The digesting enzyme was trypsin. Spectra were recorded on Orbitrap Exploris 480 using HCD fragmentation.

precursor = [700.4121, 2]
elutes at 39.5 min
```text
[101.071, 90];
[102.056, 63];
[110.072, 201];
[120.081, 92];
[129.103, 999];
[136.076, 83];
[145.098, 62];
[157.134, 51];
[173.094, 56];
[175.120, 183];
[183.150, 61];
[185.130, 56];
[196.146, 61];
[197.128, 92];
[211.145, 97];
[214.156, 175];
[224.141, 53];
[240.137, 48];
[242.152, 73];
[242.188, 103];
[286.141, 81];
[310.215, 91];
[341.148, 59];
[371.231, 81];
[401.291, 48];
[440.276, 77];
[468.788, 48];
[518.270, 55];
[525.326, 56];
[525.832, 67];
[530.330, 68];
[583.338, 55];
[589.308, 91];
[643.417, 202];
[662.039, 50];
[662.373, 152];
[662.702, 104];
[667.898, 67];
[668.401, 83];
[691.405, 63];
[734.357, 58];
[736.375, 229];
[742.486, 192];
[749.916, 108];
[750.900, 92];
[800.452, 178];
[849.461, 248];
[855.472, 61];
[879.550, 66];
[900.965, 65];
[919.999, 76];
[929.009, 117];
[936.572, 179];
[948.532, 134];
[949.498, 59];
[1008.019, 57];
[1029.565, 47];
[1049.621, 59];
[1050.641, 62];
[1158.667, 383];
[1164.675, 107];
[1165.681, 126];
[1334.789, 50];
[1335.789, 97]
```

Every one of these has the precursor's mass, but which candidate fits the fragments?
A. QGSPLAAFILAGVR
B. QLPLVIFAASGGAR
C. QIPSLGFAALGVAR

Choose B, QLPLVIFAASGGAR. Matched b and y ions stand at 1 for A, 8 for B and 3 for C.

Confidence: secure
Fragment annotation: 101.07 is a1 | 120.08 is imm(F) | 175.12 is y1 | 214.16 is a2 | 224.14 is b2-H2O | 242.15 is b2 | 310.22 is internal PLV | 518.27 is y6 | 589.31 is y7 | 691.41 is precursor-H2O^2 | 736.38 is y8 | 849.46 is y9 | 948.53 is y10 | 1158.67 is y12